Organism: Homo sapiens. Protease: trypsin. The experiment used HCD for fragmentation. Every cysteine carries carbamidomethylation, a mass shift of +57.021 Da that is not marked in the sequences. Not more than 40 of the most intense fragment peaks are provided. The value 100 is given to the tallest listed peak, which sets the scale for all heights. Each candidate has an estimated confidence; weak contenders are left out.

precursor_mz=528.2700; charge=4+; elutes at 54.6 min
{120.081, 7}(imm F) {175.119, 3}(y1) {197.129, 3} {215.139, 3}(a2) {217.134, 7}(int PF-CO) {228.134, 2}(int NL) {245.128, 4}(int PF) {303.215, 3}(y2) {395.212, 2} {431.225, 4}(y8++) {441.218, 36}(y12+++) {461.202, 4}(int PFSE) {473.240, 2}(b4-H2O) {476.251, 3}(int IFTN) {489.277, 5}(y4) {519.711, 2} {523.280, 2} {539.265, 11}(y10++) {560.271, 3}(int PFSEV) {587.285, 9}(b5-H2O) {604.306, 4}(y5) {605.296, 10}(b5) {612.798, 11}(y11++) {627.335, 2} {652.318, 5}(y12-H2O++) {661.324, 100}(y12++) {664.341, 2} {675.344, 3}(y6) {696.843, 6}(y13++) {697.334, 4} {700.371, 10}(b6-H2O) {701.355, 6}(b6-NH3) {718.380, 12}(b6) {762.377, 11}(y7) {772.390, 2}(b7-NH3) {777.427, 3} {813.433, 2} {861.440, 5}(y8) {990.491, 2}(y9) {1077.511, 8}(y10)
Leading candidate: EIFTNLAPFSEVSADGEKR, 99%
Elemental formula: C93H144N24O32 | Calculated monoisotopic mass: 2109.0378 Da | Error: +6.2 ppm | Order not shown by the fragments: E1-N5, G16-E17